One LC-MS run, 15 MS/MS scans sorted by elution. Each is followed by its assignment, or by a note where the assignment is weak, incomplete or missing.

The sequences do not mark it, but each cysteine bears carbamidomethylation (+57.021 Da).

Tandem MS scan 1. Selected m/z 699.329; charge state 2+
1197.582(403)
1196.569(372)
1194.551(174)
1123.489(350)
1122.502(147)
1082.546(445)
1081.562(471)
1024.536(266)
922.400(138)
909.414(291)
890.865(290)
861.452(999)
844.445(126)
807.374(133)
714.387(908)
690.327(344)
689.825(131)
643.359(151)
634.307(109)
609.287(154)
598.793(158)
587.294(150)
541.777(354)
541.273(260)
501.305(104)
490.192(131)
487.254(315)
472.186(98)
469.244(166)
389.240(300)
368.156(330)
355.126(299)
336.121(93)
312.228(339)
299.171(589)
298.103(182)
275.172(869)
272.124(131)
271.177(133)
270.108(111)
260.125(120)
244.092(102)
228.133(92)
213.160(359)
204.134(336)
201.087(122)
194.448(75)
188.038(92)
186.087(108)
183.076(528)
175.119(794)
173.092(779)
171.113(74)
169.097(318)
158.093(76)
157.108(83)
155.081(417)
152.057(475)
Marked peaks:
m/z 204.134: y2 +GK
m/z 275.172: y3 +A
m/z 487.254: y5 +PD
m/z 643.359: y6 +R
m/z 714.387: y7 +A
m/z 861.452: y8 +F
m/z 1024.536: y9 +Y
m/z 1081.562: y10 +G
m/z 541.273: y10(2+)
m/z 1196.569: y11 +D
m/z 598.793: y11(2+)
m/z 634.307: y12(2+) +A
m/z 201.087: b2 +EA
m/z 1122.502: b10
m/z 469.244: y5-H2O
m/z 844.445: y8-NH3
m/z 183.076: b2-H2O
m/z 298.103: b3-H2O
m/z 355.126: b4-H2O
m/z 173.092: a2
m/z 689.825: parent-H2O(2+)
m/z 690.327: parent-NH3(2+)
m/z 244.092: int ADG
m/z 336.121: int DGY
m/z 541.777: y10(2+) 13C
m/z 1197.582: y11 13C
Putative peptide: EADGYFARPDAGK picked at isotope +1
Chance of being right: 0.99

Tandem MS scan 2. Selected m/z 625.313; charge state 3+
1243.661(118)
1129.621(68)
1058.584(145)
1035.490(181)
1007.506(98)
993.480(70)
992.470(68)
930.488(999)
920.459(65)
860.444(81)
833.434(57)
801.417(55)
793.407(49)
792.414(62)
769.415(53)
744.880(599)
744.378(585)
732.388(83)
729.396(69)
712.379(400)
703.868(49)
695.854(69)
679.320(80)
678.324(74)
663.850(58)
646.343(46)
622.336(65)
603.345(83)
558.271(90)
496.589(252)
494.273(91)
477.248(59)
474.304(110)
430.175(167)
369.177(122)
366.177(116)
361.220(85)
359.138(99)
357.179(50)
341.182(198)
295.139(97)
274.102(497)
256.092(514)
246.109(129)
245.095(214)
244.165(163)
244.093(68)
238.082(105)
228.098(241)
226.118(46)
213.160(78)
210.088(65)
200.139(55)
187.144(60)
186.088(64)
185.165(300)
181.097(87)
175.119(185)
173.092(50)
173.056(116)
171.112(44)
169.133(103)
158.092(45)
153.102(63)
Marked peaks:
m/z 175.119: y1 +R
m/z 361.220: y3 +SV
m/z 474.304: y4 +I
m/z 603.345: y5 +E
m/z 732.388: y6 +E
m/z 833.434: y7 +T
m/z 930.488: y8 +P
m/z 1058.584: y9 +K
m/z 1129.621: y10 +A
m/z 1243.661: y11 +N
m/z 622.336: y11(2+)
m/z 695.854: y12(2+) +M(+15.99)
m/z 744.378: y13(2+) +P
m/z 173.056: b2 +DG
m/z 274.102: b3 +T
m/z 158.092: y1-NH3
m/z 663.850: y12-CH4SO(2+)
m/z 712.379: y13-CH4SO(2+)
m/z 792.414: y14-NH3(2+)
m/z 256.092: b3-H2O
m/z 369.177: b4-H2O
m/z 246.109: a3
m/z 186.088: int NA
m/z 200.139: int AK
m/z 245.095: int PM(+15.99)
m/z 359.138: int PM(+15.99)N
m/z 430.175: int PM(+15.99)NA
m/z 558.271: int PM(+15.99)NAK
m/z 744.880: y13(2+) 13C
Putative peptide: DGTIPM(+15.99)NAKPTEEISVR
Chance of being right: 0.99

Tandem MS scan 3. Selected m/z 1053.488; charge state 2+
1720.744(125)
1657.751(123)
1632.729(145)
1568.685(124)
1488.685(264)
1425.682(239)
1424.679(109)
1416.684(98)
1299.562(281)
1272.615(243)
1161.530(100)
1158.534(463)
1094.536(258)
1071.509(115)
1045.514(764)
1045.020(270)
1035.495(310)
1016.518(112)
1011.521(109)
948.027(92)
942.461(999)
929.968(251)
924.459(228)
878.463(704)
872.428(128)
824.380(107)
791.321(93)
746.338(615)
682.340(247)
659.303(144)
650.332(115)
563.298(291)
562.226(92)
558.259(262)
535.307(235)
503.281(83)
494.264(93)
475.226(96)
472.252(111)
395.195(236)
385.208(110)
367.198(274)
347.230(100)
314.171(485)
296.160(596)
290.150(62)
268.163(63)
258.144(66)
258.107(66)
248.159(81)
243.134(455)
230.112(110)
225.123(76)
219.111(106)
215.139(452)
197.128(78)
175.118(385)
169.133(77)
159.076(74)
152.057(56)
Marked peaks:
m/z 248.159: y2 +TK
m/z 395.195: y3 +M(+15.99)
m/z 558.259: y4 +Y
m/z 659.303: y5 +T
m/z 746.338: y6 +S
m/z 942.461: y8 +PV
m/z 1071.509: y9 +E
m/z 1158.534: y10 +S
m/z 1488.685: y13 +GCL
m/z 1632.729: y15 +GS
m/z 243.134: b2 +EL
m/z 314.171: b3 +A
m/z 385.208: b4 +A
m/z 494.264: y4-CH4SO
m/z 682.340: y6-CH4SO
m/z 878.463: y8-CH4SO
m/z 924.459: y8-H2O
m/z 1094.536: y10-CH4SO
m/z 1424.679: y13-CH4SO
m/z 225.123: b2-H2O
m/z 296.160: b3-H2O
m/z 367.198: b4-H2O
m/z 215.139: a2
m/z 159.076: int AS
m/z 169.133: int PV-CO
m/z 197.128: int PV
m/z 230.112: int AAS
m/z 1425.682: y13-CH4SO 13C
Putative peptide: ELAASGSGCLSEPVSTYM(+15.99)TK picked at isotope +2
Chance of being right: 0.99

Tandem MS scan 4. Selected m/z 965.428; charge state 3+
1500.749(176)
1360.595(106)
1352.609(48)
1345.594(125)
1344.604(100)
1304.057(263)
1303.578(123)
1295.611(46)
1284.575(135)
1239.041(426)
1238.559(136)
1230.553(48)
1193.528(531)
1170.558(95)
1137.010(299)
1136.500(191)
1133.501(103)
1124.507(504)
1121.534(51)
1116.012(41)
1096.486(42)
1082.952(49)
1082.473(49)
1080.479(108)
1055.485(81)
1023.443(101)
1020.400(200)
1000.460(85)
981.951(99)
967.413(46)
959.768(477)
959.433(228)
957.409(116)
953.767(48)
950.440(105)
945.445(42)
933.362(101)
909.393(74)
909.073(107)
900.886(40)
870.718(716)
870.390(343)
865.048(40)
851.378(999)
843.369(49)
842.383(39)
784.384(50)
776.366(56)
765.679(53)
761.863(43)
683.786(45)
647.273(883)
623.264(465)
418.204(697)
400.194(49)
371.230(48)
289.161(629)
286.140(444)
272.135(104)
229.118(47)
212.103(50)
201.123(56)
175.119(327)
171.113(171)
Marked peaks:
m/z 175.119: y1 +R
m/z 289.161: y2 +N
m/z 418.204: y3 +E
m/z 647.273: y6 +GGD
m/z 933.362: y10
m/z 1020.400: y11 +S
m/z 851.378: y17(2+)
m/z 870.390: y25(3+)
m/z 171.113: b2 +AV
m/z 286.140: b3 +D
m/z 623.264: b6 +LSD(+21.98)
m/z 1193.528: b11
m/z 1124.507: b22(2+)
m/z 1239.041: b25(2+) +GGD
m/z 1360.595: b27(2+) +EN
m/z 272.135: y2-NH3
m/z 400.194: y3-H2O
m/z 957.409: y19-NH3(2+)
m/z 959.433: parent-H2O(3+)
m/z 201.123: int LS
m/z 212.103: int NP
m/z 229.118: int DL
m/z 870.718: y25(3+) 13C
m/z 959.768: parent-H2O(3+) 13C
Putative peptide: AVDLSDLIDNDSRNPNLSGGGDGGDENR and a sodium ion in place of a proton (+21.982 Da), position not fixed by the fragments
Chance of being right: 0.40

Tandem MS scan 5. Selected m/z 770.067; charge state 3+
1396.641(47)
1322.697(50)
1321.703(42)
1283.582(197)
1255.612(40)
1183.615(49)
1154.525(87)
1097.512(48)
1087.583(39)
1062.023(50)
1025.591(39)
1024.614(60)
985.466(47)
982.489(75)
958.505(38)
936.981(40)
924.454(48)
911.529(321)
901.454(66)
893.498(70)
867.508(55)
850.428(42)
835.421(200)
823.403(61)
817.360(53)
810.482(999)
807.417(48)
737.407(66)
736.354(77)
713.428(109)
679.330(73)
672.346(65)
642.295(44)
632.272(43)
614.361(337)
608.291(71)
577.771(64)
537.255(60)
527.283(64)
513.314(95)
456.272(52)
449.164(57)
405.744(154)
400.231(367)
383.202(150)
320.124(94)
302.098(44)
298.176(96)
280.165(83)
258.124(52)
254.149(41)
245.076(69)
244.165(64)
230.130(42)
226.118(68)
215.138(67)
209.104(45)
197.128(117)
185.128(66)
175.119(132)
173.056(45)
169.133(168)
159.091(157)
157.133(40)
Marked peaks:
m/z 175.119: y1 +R
m/z 400.231: y3 +PQ
m/z 513.314: y4 +I
m/z 614.361: y5 +T
m/z 713.428: y6 +V
m/z 810.482: y7 +P
m/z 405.744: y7(2+)
m/z 911.529: y8 +T
m/z 456.272: y8(2+)
m/z 1024.614: y9 +I
m/z 258.124: b2 +WA
m/z 537.255: b5 +AAH
m/z 608.291: b6 +A
m/z 679.330: b7 +A
m/z 736.354: b8 +G
m/z 835.421: b9 +V
m/z 982.489: b10 +F
m/z 577.771: b12(2+) +GD
m/z 1283.582: b13 +E
m/z 642.295: b13(2+)
m/z 383.202: y3-NH3
m/z 230.130: a2
m/z 169.133: int PV-CO
m/z 173.056: int GD
m/z 197.128: int PV
m/z 209.104: int AH
m/z 215.138: int IT
m/z 226.118: int PQ
m/z 245.076: int DE
m/z 280.165: int TPV-H2O
m/z 298.176: int TPV
m/z 302.098: int GDE
m/z 320.124: int FGD
m/z 449.164: int FGDE
m/z 159.091: Imm-W
Putative peptide: WAAAHAAGVFGDEITPVTIPQR picked at isotope +1
Chance of being right: 0.99

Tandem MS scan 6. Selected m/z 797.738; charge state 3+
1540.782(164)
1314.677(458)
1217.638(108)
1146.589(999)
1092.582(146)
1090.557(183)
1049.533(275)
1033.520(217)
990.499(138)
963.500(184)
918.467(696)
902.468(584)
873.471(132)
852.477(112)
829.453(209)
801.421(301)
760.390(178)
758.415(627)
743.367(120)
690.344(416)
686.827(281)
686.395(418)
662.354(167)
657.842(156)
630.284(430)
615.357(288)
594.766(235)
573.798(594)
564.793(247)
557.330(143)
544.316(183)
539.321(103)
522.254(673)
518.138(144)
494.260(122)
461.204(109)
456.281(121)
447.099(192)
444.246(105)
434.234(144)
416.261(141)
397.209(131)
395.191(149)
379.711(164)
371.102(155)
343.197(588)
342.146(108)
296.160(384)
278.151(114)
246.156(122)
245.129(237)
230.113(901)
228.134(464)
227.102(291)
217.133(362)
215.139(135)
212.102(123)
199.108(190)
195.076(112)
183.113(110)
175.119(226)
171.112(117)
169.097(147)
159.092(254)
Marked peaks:
m/z 760.390: y7
m/z 873.471: y8 +I
m/z 918.467: y18(2+)
m/z 228.134: b2 +LN
m/z 743.367: y7-NH3
Putative peptide: LNVGDGLSDGVTTGPLINAEAVEK, carrying a sodium ion in place of a proton (+21.982 Da) at an undetermined site
Chance of being right: 0.40

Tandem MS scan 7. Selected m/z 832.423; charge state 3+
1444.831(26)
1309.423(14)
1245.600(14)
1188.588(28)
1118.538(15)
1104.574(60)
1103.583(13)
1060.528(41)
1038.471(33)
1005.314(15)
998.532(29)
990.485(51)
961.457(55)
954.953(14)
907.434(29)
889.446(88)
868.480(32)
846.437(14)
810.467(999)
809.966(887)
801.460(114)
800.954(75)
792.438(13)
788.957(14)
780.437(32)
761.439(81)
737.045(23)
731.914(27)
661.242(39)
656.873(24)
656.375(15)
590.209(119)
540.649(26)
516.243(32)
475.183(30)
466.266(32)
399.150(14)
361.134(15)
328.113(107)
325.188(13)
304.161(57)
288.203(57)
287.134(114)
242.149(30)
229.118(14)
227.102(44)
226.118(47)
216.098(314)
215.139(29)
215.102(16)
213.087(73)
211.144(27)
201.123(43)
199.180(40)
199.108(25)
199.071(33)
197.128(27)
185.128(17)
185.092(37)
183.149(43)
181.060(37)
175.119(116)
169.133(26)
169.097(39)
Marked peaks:
m/z 175.119: y1 +R
m/z 656.375: y12(2+)
m/z 761.439: y14(2+) +PI
m/z 809.966: y15(2+) +P
m/z 998.532: y18(2+) +DFD
m/z 1104.574: y20(2+) +PD
m/z 216.098: b2 +SQ
m/z 287.134: b3 +A
m/z 800.954: y15-H2O(2+)
m/z 801.460: y15-NH3(2+)
m/z 199.071: b2-NH3
m/z 242.149: int AGI
m/z 328.113: int PDD
m/z 399.150: int APDD
m/z 466.266: int PPIGT
m/z 475.183: int PDDF
m/z 590.209: int PDDFD
m/z 656.873: y12(2+) 13C
m/z 810.467: y15(2+) 13C
Putative peptide: SQAPDDFDPPIGTPIELEAGIRR picked at isotope +1
Chance of being right: 0.90

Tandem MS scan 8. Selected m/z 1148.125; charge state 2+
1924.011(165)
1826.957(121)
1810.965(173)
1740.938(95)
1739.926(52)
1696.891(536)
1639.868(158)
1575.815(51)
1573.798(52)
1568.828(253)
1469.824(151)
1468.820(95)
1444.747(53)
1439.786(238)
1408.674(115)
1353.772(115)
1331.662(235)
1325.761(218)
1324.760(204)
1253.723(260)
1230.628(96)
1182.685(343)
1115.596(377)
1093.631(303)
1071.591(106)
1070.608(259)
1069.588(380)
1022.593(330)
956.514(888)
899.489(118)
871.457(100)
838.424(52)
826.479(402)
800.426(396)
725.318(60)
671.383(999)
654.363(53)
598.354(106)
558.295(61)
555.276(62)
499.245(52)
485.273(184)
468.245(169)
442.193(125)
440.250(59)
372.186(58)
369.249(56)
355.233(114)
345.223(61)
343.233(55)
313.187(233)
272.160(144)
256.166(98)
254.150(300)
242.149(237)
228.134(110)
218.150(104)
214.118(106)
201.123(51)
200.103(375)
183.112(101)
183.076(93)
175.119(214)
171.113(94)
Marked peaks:
m/z 175.119: y1 +R
m/z 345.223: y3 +GL
m/z 671.383: y7
m/z 800.426: y8 +E
m/z 899.489: y9 +V
m/z 956.514: y10 +G
m/z 1182.685: y12 +LL
m/z 1253.723: y13 +A
m/z 1324.760: y14 +A
m/z 1439.786: y15 +D
m/z 1568.828: y16 +E
m/z 1639.868: y17 +A
m/z 1696.891: y18 +G
m/z 1924.011: y20 +NL
m/z 201.123: b2 +IS
m/z 272.160: b3 +A
m/z 485.273: b5 +VN
m/z 598.354: b6 +L
m/z 654.363: y7-NH3
m/z 183.112: b2-H2O
m/z 254.150: b3-H2O
m/z 468.245: b5-NH3
m/z 838.424: b9-NH3
m/z 171.113: int AV
m/z 214.118: int VN
m/z 228.134: int NL
m/z 242.149: int LGA
m/z 256.166: int AAL
m/z 355.233: int ALLG
m/z 369.249: int AALL
m/z 372.186: int SAVN
m/z 1325.761: y14 13C
Putative peptide: ISAVNLGAEDAALLGVEPGTAGLR picked at isotope +1
Chance of being right: 0.99

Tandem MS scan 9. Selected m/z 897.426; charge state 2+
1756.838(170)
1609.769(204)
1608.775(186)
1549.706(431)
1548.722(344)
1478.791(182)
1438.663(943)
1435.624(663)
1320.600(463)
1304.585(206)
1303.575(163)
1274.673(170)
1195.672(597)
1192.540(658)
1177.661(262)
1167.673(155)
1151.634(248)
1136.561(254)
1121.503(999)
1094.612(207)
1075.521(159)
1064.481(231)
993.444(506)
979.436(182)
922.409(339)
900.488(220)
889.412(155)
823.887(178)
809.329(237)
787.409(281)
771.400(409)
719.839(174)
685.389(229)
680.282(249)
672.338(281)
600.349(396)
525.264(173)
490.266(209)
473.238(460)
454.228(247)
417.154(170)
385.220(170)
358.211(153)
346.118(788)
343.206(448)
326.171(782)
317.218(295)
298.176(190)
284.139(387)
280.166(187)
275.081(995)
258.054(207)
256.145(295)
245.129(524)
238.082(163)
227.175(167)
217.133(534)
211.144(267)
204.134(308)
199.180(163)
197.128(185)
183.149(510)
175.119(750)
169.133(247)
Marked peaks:
m/z 175.119: y1 +R
m/z 680.282: y5
m/z 809.329: y6 +E
m/z 922.409: y7 +L
m/z 993.444: y8 +A
m/z 1064.481: y9 +A
m/z 1121.503: y10 +G
m/z 1192.540: y11 +A
m/z 1320.600: y12 +Q
m/z 1435.624: y13 +D
m/z 1548.722: y14 +L
m/z 245.129: b2 +FP
m/z 358.211: b3 +L
m/z 473.238: b4 +D
m/z 672.338: b6 +QA
m/z 1303.575: y12-NH3
m/z 217.133: a2
m/z 326.171: int PLD
m/z 454.228: int PLDQ
m/z 525.264: int PLDQA
m/z 1304.585: y12-NH3 13C
Putative peptide: FPLDQAGAALEMMQDR picked at isotope +1
Chance of being right: 0.99

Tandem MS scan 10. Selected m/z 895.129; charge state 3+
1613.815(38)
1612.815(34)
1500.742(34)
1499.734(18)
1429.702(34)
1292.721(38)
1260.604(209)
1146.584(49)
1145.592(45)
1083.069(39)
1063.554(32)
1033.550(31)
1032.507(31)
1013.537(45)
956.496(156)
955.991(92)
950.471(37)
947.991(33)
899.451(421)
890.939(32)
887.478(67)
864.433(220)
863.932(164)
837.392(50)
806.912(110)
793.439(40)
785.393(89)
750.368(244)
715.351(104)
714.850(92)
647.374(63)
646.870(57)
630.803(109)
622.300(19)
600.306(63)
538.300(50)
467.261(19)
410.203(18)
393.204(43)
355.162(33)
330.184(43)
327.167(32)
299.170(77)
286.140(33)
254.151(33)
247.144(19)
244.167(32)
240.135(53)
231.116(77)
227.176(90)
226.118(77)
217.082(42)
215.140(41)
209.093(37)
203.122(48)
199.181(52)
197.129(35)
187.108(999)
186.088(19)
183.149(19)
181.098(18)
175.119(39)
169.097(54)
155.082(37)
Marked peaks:
m/z 187.108: y2 +PA
m/z 231.116: b2 +MV
m/z 330.184: b3 +V
m/z 1260.604: b11
m/z 630.803: b11(2+)
m/z 714.850: b13(2+) +PA
m/z 1499.734: b14 +A
m/z 750.368: b14(2+)
m/z 1612.815: b15 +I
m/z 806.912: b15(2+)
m/z 863.932: b16(2+) +N
m/z 899.451: b17(2+) +A
m/z 955.991: b18(2+) +I
m/z 169.097: y2-H2O
m/z 890.939: b17-NH3(2+)
m/z 203.122: a2
m/z 186.088: int NA
m/z 197.129: int LT-H2O
m/z 199.181: int IL-CO
m/z 215.140: int LT
m/z 217.082: int SE
m/z 227.176: int IL
m/z 240.135: int PAA
m/z 299.170: int AIN
m/z 355.162: int DPAA
m/z 467.261: int PAAIN
m/z 538.300: int PAAINA
m/z 715.351: b13(2+) 13C
m/z 864.433: b16(2+) 13C
m/z 956.496: b18(2+) 13C
m/z 1613.815: b15 13C
Putative peptide: MVVIAEHHDIDPAAINAILTGVSEPA
Chance of being right: 0.90

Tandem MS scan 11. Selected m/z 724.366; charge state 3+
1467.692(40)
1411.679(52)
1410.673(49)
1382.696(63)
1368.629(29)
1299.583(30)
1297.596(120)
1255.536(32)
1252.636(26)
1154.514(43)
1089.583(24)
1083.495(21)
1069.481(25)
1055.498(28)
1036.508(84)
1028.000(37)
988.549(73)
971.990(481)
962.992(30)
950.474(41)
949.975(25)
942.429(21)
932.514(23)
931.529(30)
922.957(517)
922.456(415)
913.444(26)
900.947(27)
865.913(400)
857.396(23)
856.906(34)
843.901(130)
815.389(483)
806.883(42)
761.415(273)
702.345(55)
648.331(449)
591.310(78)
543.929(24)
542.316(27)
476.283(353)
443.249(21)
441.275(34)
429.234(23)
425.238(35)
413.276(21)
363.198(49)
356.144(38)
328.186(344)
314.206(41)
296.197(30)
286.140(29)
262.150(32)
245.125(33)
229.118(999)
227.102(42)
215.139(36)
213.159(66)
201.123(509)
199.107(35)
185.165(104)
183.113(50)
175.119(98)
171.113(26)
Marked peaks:
m/z 175.119: y1 +R
m/z 262.150: y2 +S
m/z 363.198: y3 +T
m/z 476.283: y4 +L
m/z 591.310: y5 +D
m/z 648.331: y6 +G
m/z 761.415: y7 +I
m/z 931.529: y9 +GI
m/z 988.549: y10 +G
m/z 1089.583: y11 +T
m/z 702.345: y13(2+) +E(+21.98)Y
m/z 815.389: y15(2+) +PE
m/z 865.913: y16(2+) +T
m/z 922.456: y17(2+) +I
m/z 971.990: y18(2+) +V
m/z 1036.508: y19(2+) +E
m/z 229.118: b2 +VE
m/z 328.186: b3 +V
m/z 441.275: b4 +I
m/z 542.316: b5 +T
m/z 1297.596: b12
m/z 1410.673: b13 +I
m/z 245.125: y2-NH3
m/z 806.883: y15-NH3(2+)
m/z 856.906: y16-H2O(2+)
m/z 857.396: y16-NH3(2+)
m/z 913.444: y17-H2O(2+)
m/z 962.992: y18-H2O(2+)
m/z 1028.000: y19-NH3(2+)
m/z 201.123: a2
m/z 413.276: a4
m/z 171.113: int GI
m/z 185.165: int VI-CO
m/z 199.107: int TP
m/z 213.159: int VI
m/z 215.139: int IT
m/z 227.102: int PE
m/z 286.140: int IGD
m/z 296.197: int VIT-H2O
m/z 314.206: int VIT
m/z 443.249: int EVIT
m/z 922.957: y17(2+) 13C
m/z 1411.679: b13 13C
Putative peptide: VEVITPEEYTGGIIGDLTSR, carrying a sodium ion in place of a proton (+21.982 Da) at an undetermined site
Chance of being right: 0.90

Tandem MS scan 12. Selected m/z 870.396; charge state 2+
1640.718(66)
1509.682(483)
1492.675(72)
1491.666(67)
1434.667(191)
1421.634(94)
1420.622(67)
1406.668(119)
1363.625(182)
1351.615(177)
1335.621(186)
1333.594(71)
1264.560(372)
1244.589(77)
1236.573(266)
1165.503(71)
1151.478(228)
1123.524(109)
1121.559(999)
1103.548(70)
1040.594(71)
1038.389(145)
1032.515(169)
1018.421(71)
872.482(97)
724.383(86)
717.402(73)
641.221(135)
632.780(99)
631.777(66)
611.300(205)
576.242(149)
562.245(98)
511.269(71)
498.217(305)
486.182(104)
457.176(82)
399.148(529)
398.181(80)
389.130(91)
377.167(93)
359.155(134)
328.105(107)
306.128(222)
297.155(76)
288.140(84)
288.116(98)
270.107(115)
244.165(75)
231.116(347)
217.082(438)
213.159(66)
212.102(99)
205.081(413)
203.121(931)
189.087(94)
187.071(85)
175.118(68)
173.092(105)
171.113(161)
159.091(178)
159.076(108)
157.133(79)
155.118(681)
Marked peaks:
m/z 205.081: y2 +DA
m/z 306.128: y3 +T
m/z 377.167: y4 +A
m/z 1236.573: y11
m/z 1351.615: y12 +D
m/z 1509.682: y14 +GT
m/z 1640.718: y15 +M
m/z 231.116: b2 +VM
m/z 288.140: b3 +G
m/z 641.221: b6 +TDD(+21.98)
m/z 1038.389: b9 +PNW
m/z 1151.478: b10 +L
m/z 1264.560: b11 +L
m/z 1363.625: b12 +V
m/z 1434.667: b13 +A
m/z 187.071: y2-H2O
m/z 288.116: y3-H2O
m/z 359.155: y4-H2O
m/z 1333.594: y12-H2O
m/z 1491.666: y14-H2O
m/z 203.121: a2
m/z 1406.668: a13
m/z 159.076: int GT
m/z 171.113: int VA
m/z 173.092: int AT
m/z 189.087: int TD-CO
m/z 212.102: int PN
m/z 213.159: int LV
m/z 217.082: int TD
m/z 398.181: int PNW
m/z 511.269: int PNWL
m/z 159.091: Imm-W
m/z 1492.675: y14-H2O 13C
Putative peptide: VMGTDDPNWLLVATDA + a sodium ion in place of a proton (+21.982 Da) (site open)
Chance of being right: 0.90

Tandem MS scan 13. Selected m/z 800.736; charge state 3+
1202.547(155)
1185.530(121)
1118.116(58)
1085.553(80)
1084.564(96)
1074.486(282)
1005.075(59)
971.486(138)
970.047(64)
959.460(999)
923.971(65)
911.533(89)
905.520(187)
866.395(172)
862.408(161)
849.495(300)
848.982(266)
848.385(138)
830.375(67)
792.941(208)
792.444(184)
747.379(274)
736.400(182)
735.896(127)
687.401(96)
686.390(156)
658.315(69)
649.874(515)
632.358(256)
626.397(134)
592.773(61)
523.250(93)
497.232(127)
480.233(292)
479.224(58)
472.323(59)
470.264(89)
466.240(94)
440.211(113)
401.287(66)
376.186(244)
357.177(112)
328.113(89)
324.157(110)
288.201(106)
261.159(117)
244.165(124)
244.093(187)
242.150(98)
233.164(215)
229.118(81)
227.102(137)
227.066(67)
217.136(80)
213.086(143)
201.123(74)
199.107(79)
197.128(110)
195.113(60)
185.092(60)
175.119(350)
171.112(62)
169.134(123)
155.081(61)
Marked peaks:
m/z 175.119: y1 +R
m/z 288.201: y2 +L
m/z 401.287: y3 +L
m/z 472.323: y4 +A
m/z 632.358: y5 +C
m/z 747.379: y6 +D
m/z 862.408: y7 +D
m/z 959.460: y8 +P
m/z 480.233: y8(2+)
m/z 1074.486: y9 +D
m/z 1202.547: y10 +Q
m/z 658.315: y11(2+) +L
m/z 261.159: b2 +FL
m/z 376.186: b3 +D
m/z 971.486: b10
m/z 1084.564: b11 +L
m/z 592.773: y10-H2O(2+)
m/z 233.164: a2
m/z 155.081: int GP
m/z 169.134: int PV-CO
m/z 185.092: int DP-CO
m/z 197.128: int PV
m/z 201.123: int LD-CO
m/z 213.086: int DP
m/z 229.118: int LD
m/z 242.150: int LQ
m/z 244.093: int QD
m/z 328.113: int DPD
m/z 357.177: int LQD
m/z 440.211: int PVGAD
m/z 470.264: int DLLQ
Putative peptide: FLDVGPVGADLLQDPDDCALLR picked at isotope +1
Chance of being right: 0.99

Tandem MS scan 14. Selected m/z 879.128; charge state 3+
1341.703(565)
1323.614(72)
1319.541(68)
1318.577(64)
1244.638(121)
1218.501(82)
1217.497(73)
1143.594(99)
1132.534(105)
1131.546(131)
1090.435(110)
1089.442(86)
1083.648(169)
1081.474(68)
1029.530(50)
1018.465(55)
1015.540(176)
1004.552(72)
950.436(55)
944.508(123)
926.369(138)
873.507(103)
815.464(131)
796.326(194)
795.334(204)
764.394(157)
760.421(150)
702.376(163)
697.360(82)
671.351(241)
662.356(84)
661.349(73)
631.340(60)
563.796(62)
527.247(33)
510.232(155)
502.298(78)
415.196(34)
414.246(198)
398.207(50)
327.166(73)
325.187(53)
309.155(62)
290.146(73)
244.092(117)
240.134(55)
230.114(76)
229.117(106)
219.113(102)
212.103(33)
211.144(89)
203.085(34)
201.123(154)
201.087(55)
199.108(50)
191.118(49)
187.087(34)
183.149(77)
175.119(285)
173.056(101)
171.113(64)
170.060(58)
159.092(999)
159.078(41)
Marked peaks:
m/z 661.349: y7
m/z 760.421: y8 +V
m/z 873.507: y9 +I
m/z 1083.648: y11 +PL
m/z 219.113: b2 +AF
m/z 950.436: b8
m/z 1081.474: b9 +M
m/z 1323.614: b11 +LE
m/z 191.118: a2
m/z 662.356: y7 13C
Putative peptide: AFVEKDMEMLEINPLIVAEGGSLK picked at isotope +2
Chance of being right: 0.85

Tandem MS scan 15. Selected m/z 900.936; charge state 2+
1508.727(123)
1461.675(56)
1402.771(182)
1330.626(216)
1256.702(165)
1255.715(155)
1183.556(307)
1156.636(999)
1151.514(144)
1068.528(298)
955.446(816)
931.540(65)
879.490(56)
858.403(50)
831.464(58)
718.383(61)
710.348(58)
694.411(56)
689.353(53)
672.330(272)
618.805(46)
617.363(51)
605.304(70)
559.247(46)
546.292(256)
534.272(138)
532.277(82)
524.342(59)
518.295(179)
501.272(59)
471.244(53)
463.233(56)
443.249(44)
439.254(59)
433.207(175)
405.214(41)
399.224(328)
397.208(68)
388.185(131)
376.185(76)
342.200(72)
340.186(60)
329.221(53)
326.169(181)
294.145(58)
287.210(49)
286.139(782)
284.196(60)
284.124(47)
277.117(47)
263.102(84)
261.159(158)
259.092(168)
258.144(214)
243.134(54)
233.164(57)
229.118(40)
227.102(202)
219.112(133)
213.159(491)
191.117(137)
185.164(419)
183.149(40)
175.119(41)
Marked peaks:
m/z 294.145: y3 +FAG
m/z 858.403: y9
m/z 955.446: y10 +P
m/z 1068.528: y11 +L
m/z 1183.556: y12 +D
m/z 1330.626: y13 +F
m/z 213.159: b2 +VL
m/z 342.200: b3 +E
m/z 471.244: b4 +E
m/z 1151.514: b10
m/z 185.164: a2
m/z 443.249: a4
m/z 326.169: int DLP
m/z 376.185: int FDL
m/z 397.208: int DLPA
Putative peptide: VLEEFDLPADLATAFAG with a sodium ion in place of a proton (+21.982 Da); the site is not settled
Chance of being right: 0.90

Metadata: Species listed for the study: Alteromonas macleodii and Ruegeria pomeroyi DSS-3. Sample conditions: strain: DSS-3; material: cells; medium: acetate. Peptides were produced with trypsin as the protease. Which instrument? Orbitrap Fusion.